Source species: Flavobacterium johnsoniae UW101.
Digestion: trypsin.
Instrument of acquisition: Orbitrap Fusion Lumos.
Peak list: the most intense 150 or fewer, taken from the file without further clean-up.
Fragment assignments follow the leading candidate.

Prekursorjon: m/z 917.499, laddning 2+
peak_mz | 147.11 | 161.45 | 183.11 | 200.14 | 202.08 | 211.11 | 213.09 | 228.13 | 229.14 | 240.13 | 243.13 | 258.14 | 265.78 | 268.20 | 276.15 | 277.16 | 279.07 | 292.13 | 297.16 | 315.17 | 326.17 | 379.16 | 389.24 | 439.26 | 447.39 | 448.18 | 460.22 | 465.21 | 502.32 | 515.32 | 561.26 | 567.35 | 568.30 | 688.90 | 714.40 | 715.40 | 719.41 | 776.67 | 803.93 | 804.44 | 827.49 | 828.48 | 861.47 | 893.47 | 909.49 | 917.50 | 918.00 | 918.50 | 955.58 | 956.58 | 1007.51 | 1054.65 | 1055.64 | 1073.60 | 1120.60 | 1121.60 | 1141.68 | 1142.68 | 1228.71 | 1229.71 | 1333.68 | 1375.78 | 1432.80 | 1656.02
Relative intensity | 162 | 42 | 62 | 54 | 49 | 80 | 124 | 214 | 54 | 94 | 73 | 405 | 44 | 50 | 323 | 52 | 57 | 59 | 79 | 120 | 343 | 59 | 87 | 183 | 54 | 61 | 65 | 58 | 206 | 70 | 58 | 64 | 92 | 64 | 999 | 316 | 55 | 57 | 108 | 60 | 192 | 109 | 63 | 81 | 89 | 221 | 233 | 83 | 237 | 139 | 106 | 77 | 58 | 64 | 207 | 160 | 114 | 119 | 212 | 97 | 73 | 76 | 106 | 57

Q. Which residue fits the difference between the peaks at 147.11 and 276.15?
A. Measured gap 129.04 versus residue mass 129.04: a match to glutamate (E).

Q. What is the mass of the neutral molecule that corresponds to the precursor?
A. (m/z − 1.00728) × 2 = 1832.983 Da.

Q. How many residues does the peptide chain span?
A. The peptide is 17 residues long.

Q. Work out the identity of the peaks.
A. 147.11 -> y_1 +K, 276.15 -> y_2 +E, 389.24 -> y_3 +I, 502.32 -> y_4 +L, 714.40 -> y_6 +PD, 827.49 -> y_7 +I, 955.58 -> y_8 +K, 1054.65 -> y_9 +V, 1141.68 -> y_10 +S, 1228.71 -> y_11 +S, 1375.78 -> y_12 +F, 1432.80 -> y_13 +G, 803.93 -> y_15^2 +SS, 228.13 -> b_2 +IN, 315.17 -> b_3 +S, 1007.51 -> b_10, 1120.60 -> b_11 +I, 258.14 -> y_2-18, 211.11 -> b_2-17, 297.16 -> b_3-18, 200.14 -> a_2, 917.50 -> p^2, 202.08 -> int. NS, 213.09 -> int. PD, 243.13 -> int. IE, 292.13 -> int. SGF, 326.17 -> int. IPD, 379.16 -> int. SSGF, 439.26 -> int. IPDL, 568.30 -> int. PDLIE, 229.14 -> b_2+i, 277.16 -> y_2+i, 715.40 -> y_6+i, 804.44 -> y_15^2+i, 828.48 -> y_7+i, 918.00 -> p^2+i, 918.50 -> p^2+2i, 956.58 -> y_8+i, 1055.64 -> y_9+i, 1121.60 -> b_11+i, 1142.68 -> y_10+i, 1229.71 -> y_11+i

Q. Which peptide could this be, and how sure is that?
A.
1) INSSGFSSVKIPDLIEK (confident, 99%)

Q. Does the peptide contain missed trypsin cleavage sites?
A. The number of missed sites is 1: after K10.

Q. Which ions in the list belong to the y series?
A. y1, y2, y3, y4, y6, y7, y8, y9, y10, y11, y12, y13 and y15.

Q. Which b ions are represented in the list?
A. b2, b3, b10 and b11.

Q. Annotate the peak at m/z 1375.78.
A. m/z 1375.78 is assigned as y_12, that is, the last 12 residues (FSSVKIPDLIEK), charge 1+.